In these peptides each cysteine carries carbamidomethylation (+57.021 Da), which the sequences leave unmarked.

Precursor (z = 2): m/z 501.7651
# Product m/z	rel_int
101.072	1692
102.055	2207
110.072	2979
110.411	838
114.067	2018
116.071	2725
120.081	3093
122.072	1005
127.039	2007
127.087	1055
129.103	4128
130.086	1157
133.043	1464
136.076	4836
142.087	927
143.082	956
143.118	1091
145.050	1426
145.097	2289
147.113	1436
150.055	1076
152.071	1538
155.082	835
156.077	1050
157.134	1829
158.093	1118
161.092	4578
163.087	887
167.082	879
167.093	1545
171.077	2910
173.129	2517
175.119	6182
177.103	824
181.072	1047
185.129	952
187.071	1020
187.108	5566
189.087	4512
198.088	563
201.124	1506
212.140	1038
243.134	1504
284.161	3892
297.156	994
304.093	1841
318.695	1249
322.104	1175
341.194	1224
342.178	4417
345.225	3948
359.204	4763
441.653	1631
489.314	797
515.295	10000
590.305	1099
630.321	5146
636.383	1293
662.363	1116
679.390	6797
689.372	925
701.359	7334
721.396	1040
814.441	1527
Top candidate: TSLADGVPSR, 0.99
Modified residues: none | Formula: C41H71N13O16 | Theoretical neutral mass: 1001.5142 Da | Error: +1.5 ppm | Explained intensity: 39% | Bond coverage: 6 of 9 | Order not fixed by the main ion series: T1-S2, G6-V7, P8-S9
Assigned peaks:
m/z 175.12: y1
m/z 359.20: y3
m/z 515.30: y5
m/z 630.32: y6
m/z 701.36: y7
m/z 814.44: y8
m/z 189.09: b2
m/z 158.09: y1-NH3
m/z 341.19: y3-H2O
m/z 342.18: y3-NH3
m/z 171.08: b2-H2O
m/z 284.16: b3-H2O
m/z 161.09: a2

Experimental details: Sampled organism(s): Rattus norvegicus. enzyme=trypsin.